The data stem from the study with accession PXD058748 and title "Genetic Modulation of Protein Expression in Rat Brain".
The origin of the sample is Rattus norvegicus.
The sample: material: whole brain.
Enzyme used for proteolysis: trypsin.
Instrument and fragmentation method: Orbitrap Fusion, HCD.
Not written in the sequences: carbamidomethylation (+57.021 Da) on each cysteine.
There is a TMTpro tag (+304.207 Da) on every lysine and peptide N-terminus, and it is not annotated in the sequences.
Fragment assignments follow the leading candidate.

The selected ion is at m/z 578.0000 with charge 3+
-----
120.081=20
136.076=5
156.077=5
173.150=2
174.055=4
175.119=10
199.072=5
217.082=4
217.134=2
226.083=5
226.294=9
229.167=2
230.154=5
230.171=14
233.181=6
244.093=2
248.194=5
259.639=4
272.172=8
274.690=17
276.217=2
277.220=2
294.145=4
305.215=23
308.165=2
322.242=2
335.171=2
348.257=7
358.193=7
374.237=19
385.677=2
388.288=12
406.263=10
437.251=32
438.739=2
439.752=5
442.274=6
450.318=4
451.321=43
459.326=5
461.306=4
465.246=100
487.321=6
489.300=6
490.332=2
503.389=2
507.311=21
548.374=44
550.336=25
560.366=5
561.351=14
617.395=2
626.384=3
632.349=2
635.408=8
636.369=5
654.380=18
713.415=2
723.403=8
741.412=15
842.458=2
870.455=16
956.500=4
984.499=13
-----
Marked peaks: 120.081: Imm-F, 274.690: y2++, 305.215: whole tag, 406.263: b1, 451.321: y1, 489.300: b2-H2O, 507.311: b2, 548.374: y2, 617.395: y3-H2O, 626.384: a3, 635.408: y3, 636.369: b3-H2O, 654.380: b3, 713.415: a4, 723.403: b4-H2O, 741.412: b4, 842.458: a5, 870.455: b5, 956.500: a6, 984.499: b6
Top hit: TTFSENLSPK - 99%
Modified residues: only the fixed ones
Monoisotopic mass: 1730.9700 Da
Error: +4.7 ppm
Intensity explained: 43%
Bond coverage: 9 of 9
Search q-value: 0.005
Protein match: Bridge-like lipid transfer protein family member 1 (Bltp1, F1LVK0)
Taxon: Rattus norvegicus